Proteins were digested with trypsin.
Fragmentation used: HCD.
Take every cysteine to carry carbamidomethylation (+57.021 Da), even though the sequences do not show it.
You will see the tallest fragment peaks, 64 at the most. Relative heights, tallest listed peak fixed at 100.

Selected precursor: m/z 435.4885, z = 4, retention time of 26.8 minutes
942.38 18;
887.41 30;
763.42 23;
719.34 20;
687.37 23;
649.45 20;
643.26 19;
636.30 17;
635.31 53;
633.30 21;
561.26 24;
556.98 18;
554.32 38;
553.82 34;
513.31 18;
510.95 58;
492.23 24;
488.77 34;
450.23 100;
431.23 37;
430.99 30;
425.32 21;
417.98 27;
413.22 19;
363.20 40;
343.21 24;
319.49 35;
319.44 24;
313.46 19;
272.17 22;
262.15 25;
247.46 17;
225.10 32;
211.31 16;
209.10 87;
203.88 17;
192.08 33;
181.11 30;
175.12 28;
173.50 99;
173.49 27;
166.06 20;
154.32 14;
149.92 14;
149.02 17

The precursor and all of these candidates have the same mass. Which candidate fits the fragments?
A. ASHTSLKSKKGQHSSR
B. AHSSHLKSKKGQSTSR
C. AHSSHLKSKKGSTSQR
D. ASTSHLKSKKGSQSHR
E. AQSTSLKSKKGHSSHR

AHSSHLKSKKGQSTSR, candidate B. Count the b and y ions that match: 3 for A, 11 for B, 8 for C, 2 for D and 1 for E.

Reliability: 0.99
Fragment ions:
- y1, 175.12
- a2, 181.11
- b2, 209.10
- HS internal, 225.10
- y2, 262.15
- y3, 363.20
- parent-H2O++++, 430.99
- parent-NH3++++, 431.23
- y4, 450.23
- b9++, 488.77
- y14+++, 510.95
- y10++, 553.82
- y10++ isotope, 554.32
- y5-NH3, 561.26
- b6, 633.30
- y6, 635.31
- y7, 763.42